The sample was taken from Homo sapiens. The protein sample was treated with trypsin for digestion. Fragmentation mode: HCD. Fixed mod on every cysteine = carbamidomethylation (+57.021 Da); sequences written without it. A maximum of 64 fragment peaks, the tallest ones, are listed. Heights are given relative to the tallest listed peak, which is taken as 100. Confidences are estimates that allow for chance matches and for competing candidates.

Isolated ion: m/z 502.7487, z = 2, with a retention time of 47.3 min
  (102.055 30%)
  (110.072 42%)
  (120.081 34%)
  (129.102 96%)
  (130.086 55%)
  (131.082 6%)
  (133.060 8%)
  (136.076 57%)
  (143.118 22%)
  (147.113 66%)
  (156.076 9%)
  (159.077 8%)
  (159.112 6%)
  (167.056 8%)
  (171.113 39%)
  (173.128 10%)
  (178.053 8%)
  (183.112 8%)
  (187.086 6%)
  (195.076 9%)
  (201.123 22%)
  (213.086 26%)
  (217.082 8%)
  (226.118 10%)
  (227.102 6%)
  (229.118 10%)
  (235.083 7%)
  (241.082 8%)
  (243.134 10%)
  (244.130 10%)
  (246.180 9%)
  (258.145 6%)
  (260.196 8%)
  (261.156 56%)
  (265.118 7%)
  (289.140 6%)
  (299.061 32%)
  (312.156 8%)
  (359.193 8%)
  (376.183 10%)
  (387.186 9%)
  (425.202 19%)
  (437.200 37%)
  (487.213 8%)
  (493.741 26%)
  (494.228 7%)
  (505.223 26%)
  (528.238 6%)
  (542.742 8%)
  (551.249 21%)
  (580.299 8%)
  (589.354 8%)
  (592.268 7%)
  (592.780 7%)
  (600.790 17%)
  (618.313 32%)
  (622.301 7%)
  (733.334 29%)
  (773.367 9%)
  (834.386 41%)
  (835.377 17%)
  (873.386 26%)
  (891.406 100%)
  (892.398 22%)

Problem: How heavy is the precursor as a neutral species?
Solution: Subtract 1.00728 from the m/z and multiply the result by 2: 1003.483 Da.

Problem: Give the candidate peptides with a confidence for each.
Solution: IGTDIQ[Deamidated]DNK, probability 99%

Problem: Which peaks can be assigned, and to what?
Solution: y1-H2O 129.102, y1-NH3 130.086, int(GT-CO) 131.082, a2 143.118, y1 147.113, int(GT) 159.077, b2 171.113, int(DI-CO) 201.123, int(TD) 217.082, int(DI) 229.118, int(IQ[Deamidated]) 243.134, y2-NH3 244.130, y2 261.156, a4 359.193, y3 376.183, b4 387.186, y8-H2O 2+ 437.200, y4-H2O 487.213, parent-H2O 2+ 493.741, y4 505.223, y5 618.313, y6 733.334, y7 834.386, y8 891.406

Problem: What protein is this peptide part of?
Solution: Farnesyl pyrophosphate synthase (FDPS, P14324), residues 324 to 332.